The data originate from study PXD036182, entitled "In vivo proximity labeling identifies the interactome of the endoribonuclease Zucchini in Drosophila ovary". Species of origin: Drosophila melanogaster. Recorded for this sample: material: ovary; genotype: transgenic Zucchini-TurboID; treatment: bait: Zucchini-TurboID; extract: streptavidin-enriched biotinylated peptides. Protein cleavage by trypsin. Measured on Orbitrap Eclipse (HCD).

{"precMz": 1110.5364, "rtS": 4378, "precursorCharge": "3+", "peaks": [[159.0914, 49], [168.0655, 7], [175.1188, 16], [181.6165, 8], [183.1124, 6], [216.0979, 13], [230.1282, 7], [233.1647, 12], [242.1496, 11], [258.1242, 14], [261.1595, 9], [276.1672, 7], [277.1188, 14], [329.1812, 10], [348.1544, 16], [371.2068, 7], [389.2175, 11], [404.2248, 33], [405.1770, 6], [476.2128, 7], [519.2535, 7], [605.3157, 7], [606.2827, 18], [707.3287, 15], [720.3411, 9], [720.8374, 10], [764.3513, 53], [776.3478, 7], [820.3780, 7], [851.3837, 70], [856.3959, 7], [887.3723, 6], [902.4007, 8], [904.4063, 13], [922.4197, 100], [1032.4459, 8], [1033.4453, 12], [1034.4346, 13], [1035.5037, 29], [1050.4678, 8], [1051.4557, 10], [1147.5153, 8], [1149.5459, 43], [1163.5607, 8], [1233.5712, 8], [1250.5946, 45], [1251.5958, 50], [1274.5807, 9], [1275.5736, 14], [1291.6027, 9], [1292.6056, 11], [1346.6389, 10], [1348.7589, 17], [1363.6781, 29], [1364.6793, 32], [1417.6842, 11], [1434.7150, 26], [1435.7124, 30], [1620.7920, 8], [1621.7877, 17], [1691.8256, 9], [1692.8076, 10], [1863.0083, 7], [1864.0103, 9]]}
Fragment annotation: 159.09 [W immonium], 175.12 [y1+], 216.10 [int(NT)], 230.13 [int(AW-CO)], 233.16 [a2+], 242.15 [int(LQ)], 258.12 [int(AW)], 261.16 [b2+], 276.17 [y2+], 277.12 [int(FE)], 329.18 [int(LTN)], 348.15 [int(FEA)], 371.21 [b3-H2O+], 389.22 [b3+], 404.22 [y3+], 405.18 [int(QFE)], 476.21 [int(QFEA)], 519.25 [y4+], 606.28 [y5+], 707.33 [y6+], 764.35 [y7+], 851.38 [y8+], 902.40 [b8-NH3+], 904.41 [y9-H2O+], 922.42 [y9+], 1032.45 [b9-H2O+], 1033.45 [b9-NH3+], 1035.50 [y10+], 1050.47 [b9+], 1149.55 [y11+], 1233.57 [y12-NH3+], 1250.59 [y12+], 1251.60 [y12+ 13C], 1274.58 [b11-NH3+], 1275.57 [b11-NH3+ 13C], 1291.60 [b11+], 1292.61 [b11+ 13C], 1363.68 [y13+], 1364.68 [y13+ 13C], 1417.68 [y14-NH3+], 1434.72 [y14+], 1435.71 [y14+ 13C], 1620.79 [y15+], 1691.83 [y16+]
Candidates:
1. FLQNTNNSMLQFEAAWALTNIASGTSDQTR - secure
Mods: none | Theoretical neutral mass: 3328.5783 Da | Precursor error: +2.7 ppm | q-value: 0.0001 | Precursor neutral mass: 3328.587 Da | Order not fixed by the main ion series: F1-L2, N4-M9, L10-Q11, F12-A14